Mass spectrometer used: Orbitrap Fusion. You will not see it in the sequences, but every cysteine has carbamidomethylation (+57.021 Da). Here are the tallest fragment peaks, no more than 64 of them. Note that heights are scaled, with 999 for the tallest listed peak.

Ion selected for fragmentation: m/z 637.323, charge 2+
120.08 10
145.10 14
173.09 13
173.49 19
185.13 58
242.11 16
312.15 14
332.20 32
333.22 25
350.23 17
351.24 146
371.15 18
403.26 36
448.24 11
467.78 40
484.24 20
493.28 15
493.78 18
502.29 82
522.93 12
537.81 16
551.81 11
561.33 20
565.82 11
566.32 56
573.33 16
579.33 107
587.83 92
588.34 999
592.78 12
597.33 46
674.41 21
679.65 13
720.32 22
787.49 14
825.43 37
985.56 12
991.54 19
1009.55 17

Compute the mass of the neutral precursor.
1272.631 Da, i.e. (m/z − 1.00728) × 2.

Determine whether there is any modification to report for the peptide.
Yes. The peptide carries the following: phosphorylation on S3, a heavy SILAC label on R9 and a heavy SILAC label on R10.

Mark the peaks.
y_1 = 185.13, y_2 = 351.24, y_6++ = 403.26, y_7++ = 467.78, b_2 = 173.09, y_2-H2O = 333.22, y_3-H2O = 448.24, y_8-H3PO4++ = 502.29, y_9-H3PO4++ = 537.81, b_3-H3PO4 = 242.11, b_4-H3PO4 = 371.15, b_5-H3PO4 = 484.24, b_8-H3PO4 = 825.43, b_9-H3PO4 = 991.54, a_2 = 145.10, parent-H3PO4++ = 588.34

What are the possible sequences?
TAS[Phospho]ELLLDR[Label:13C(6)15N(4)]R[Label:13C(6)15N(4)] [99%]

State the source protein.
Piezo-type mechanosensitive ion channel component 1 (PIEZO1, Q92508), residues 1644 to 1653.

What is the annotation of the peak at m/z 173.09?
The ion b_2 accounts for m/z 173.09: the first 2 residues (TA), charge 1+.

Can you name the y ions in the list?
y1, y2, y6 and y7.